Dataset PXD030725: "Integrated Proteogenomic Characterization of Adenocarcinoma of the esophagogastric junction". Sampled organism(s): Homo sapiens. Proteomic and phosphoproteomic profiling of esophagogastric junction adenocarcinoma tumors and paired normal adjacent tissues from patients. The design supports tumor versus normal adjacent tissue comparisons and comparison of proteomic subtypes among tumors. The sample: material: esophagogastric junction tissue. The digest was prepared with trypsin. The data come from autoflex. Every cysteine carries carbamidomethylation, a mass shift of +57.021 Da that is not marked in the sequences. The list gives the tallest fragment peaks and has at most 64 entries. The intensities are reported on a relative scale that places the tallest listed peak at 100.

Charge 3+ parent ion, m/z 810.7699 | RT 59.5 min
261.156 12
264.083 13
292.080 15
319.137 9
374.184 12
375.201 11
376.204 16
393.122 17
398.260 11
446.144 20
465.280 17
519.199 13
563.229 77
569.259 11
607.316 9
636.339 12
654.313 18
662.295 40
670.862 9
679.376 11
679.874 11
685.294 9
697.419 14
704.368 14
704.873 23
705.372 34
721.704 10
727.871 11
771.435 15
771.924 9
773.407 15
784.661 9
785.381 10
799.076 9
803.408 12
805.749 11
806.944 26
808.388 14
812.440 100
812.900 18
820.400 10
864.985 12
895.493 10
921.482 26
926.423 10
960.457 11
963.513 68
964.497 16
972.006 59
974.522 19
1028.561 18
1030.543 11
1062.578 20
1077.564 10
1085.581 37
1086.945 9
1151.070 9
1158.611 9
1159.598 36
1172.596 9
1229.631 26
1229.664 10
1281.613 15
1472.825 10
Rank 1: IFNITDNAAIKPGTPLYAAHFR
Certainty: 0.90
Not ruled out: nothing close
Modified residues: none
Formula: C113H172N30O30
Precursor mass error: +0.9 ppm
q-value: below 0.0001
Observed mass: 2429.288 Da
Residues the ladder does not order: I1-F2, A9-I10, P12-T14, P15-R22
Peak labels: 261.156 [b2], 374.184 [y6-NH3^2+], 375.201 [b3], 670.862 [y12-NH3^2+], 679.376 [y12^2+], 679.874 [y12^2+ 13C], 704.368 [b6], 771.435 [y14^2+], 806.944 [y15^2+], 921.482 [y17^2+], 963.513 [y18-NH3^2+], 972.006 [y18^2+], 974.522 [y8], 1028.561 [y19^2+], 1085.581 [y20^2+], 1229.631 [y11]